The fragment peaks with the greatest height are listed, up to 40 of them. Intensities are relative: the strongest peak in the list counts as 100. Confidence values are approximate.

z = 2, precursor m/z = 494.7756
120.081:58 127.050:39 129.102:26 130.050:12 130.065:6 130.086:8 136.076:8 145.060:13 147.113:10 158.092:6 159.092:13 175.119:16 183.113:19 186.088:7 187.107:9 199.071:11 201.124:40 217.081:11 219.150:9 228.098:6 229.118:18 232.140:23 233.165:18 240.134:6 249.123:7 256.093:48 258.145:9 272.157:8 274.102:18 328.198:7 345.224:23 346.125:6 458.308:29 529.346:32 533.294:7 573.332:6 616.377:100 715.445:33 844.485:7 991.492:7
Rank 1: GSEVSALLGR, probability 0.99
Modifications: none
Monoisotopic mass: 987.5349 Da
Precursor error: +1.8 ppm
Bond coverage: 8 of 9
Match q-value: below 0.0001
Protein match: ATP synthase F(1) complex catalytic subunit beta, mitochondrial (Atp5f1b, P56480)
Taxon: Mus musculus
Marked peaks:
616.377	y6
256.093	b3-H2O
201.124	internal EV-CO
127.050	b2-H2O
715.445	y7
529.346	y5
458.308	y4
345.224	y3
232.140	y2
274.102	b3
229.118	internal EV
175.119	y1
145.060	b2
217.081	internal SE
199.071	internal SE-H2O
187.107	internal VS
258.145	internal VSA
328.198	y3-NH3
844.485	y8
158.092	y1-NH3
240.134	internal VSA-H2O

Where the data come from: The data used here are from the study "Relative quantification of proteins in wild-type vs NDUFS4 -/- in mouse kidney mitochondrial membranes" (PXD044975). The sample analysed here came from Mus musculus. The peptides come from proteins digested with trypsin. Acquisition: HCD on Q Exactive HF.